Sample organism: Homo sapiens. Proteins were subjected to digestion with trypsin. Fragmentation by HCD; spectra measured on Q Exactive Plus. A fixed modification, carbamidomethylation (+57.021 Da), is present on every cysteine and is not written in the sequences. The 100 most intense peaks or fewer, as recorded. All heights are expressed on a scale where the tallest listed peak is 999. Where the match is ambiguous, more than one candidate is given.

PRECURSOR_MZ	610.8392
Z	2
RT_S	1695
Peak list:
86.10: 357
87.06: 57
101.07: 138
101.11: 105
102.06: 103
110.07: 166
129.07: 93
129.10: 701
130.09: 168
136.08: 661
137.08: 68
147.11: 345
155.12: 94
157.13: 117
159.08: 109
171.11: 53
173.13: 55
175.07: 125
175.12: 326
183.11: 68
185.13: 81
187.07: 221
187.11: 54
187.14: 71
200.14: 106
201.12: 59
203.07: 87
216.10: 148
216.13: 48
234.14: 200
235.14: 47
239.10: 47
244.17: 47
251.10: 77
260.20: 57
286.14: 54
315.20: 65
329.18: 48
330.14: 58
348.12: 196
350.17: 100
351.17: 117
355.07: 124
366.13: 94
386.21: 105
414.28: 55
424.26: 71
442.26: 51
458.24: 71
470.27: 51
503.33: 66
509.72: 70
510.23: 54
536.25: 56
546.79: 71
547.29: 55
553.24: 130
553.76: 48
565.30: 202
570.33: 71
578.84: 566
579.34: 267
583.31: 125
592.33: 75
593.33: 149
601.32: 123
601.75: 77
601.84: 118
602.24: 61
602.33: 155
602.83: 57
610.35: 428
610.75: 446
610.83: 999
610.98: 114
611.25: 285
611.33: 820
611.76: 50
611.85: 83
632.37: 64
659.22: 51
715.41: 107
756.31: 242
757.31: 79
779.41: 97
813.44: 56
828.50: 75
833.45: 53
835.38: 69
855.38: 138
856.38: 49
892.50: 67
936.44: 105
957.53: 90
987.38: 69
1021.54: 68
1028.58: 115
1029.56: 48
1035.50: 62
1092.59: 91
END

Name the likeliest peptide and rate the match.
1. KAEIM(ox)ESIKR [99%]

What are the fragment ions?
610.83,p++
611.33,p++ M+1
578.84,p-CH4SO++
86.10,imm L/I
175.12,y1
579.34,p-CH4SO++ M+1
602.33,p-NH3++
601.84,p-H2O++
715.41,y6-CH4SO
200.14,b2
101.11,a1
102.06,imm E
779.41,y6
1092.59,y9
957.53,y8-CH4SO
828.50,y7-CH4SO
424.26,b4-H2O
546.79,y9++
1021.54,y8
183.11,b2-NH3
892.50,y7
503.33,y4
632.37,y5
602.83,p-NH3++ M+1
547.29,y9++ M+1
442.26,b4
329.18,b3

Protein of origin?
Structural maintenance of chromosomes protein 1A (SMC1A, Q14683), residues 500 to 509.